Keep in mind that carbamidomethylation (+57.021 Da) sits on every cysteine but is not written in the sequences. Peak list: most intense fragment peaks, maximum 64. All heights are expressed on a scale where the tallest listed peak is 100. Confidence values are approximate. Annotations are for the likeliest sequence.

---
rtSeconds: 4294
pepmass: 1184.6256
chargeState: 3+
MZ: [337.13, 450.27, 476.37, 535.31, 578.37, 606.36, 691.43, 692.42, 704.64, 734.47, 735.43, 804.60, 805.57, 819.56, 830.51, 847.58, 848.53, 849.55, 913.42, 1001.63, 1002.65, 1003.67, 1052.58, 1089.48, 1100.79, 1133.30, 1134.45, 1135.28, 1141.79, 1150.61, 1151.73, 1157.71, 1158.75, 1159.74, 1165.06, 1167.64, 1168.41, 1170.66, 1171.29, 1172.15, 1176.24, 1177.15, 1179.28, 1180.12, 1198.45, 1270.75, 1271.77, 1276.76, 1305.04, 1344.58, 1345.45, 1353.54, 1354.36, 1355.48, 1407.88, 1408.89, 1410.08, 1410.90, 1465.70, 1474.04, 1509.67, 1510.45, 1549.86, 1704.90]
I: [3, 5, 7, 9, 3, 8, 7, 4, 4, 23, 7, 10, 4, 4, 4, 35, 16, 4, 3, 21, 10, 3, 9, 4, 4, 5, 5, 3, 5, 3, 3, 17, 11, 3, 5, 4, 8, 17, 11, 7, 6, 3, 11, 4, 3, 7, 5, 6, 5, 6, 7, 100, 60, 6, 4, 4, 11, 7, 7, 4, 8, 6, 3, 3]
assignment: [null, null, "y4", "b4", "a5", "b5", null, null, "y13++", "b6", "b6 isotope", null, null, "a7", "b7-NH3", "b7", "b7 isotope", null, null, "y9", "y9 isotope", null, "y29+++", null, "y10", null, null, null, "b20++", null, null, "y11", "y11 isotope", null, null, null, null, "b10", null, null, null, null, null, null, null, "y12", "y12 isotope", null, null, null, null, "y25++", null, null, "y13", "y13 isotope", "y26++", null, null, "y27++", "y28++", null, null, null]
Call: (+43.01)-LIQHAQIPPEDSEIITNMAHLGVPIVTDSTLR (85%)
Molecular formula: C155H255N43O50S | Calculated monoisotopic mass: 3550.8454 Da | Error: +2.7 ppm | Bond coverage: 12 of 31 | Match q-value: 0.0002 | Protein match: Syntaxin-binding protein 1 (Stxbp1, O08599) | Neutral mass: 3550.855 Da | Order not fixed by the main ion series: L1-Q3, P8-E10, D11-A19, P24-D28, S29-R32

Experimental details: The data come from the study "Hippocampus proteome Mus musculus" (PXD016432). The sample was prepared from Mus musculus. Proteolysis: trypsin. MS/MS on Orbitrap Fusion ETD, fragmentation by HCD. Fragment m/z values are accurate only to about 0.5.